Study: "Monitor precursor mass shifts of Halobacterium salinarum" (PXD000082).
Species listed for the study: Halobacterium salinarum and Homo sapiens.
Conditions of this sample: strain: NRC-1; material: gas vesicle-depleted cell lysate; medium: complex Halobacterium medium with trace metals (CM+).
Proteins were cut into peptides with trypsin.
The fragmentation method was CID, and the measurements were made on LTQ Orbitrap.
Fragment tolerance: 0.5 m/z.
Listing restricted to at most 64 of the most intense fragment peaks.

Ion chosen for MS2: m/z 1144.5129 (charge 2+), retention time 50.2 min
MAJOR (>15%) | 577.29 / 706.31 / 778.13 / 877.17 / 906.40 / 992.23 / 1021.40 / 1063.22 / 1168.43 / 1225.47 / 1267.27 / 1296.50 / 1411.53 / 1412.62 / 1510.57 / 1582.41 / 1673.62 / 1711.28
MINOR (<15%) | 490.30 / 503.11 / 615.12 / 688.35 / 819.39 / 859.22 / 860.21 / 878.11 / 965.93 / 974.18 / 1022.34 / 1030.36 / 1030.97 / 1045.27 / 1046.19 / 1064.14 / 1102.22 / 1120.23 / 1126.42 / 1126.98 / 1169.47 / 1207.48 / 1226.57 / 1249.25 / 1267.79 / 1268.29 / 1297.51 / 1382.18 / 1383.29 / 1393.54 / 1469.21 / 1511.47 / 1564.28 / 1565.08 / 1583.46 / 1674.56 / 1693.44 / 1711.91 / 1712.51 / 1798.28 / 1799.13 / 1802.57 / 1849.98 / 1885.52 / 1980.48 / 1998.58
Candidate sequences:
1) DIEQEYVDAGFDSIESSLDR (confidence 0.99)
Molecular formula: C97H146N24O40 | Monoisotopic mass: 2287.0128 Da | Share of listed intensity explained: 86% | Source protein: 3-hydroxyacyl-CoA dehydrogenase (hbd1, Q9HRI4) | Protein positions: 37-56 | Taxon: Halobacterium salinarum | Precursor neutral mass: 2287.011 Da | Order not shown by the fragments: D1-I2, D19-R20
Annotated peaks: 490.30 = y4, 577.29 = y5, 819.39 = y7, 906.40 = y8, 1021.40 = y9, 1168.43 = y10, 1225.47 = y11, 1296.50 = y12, 1411.53 = y13, 1510.57 = y14, 1673.62 = y15, 1802.57 = y16, 965.93 = y17++, 1030.36 = y18++, 615.12 = b5, 778.13 = b6, 877.17 = b7, 992.23 = b8, 1063.22 = b9, 1120.23 = b10, 1267.27 = b11, 1582.41 = b14, 1885.52 = b17, 1998.58 = b18, 688.35 = y6-H2O, 1207.48 = y11-H2O, 1393.54 = y13-H2O, 859.22 = b7-H2O, 974.18 = b8-H2O, 1045.27 = b9-H2O, 1102.22 = b10-H2O, 1249.25 = b11-H2O, 1693.44 = b15-H2O, 706.31 = y6 or y13++, 878.11 = b7 iso1, 1022.34 = y9 iso1, 1064.14 = b9 iso1, 1169.47 = y10 iso1, 1226.57 = y11 iso1, 1297.51 = y12 iso1, 1412.62 = y13 iso1, 1511.47 = y14 iso1, 1583.46 = b14 iso1, 1674.56 = y15 iso1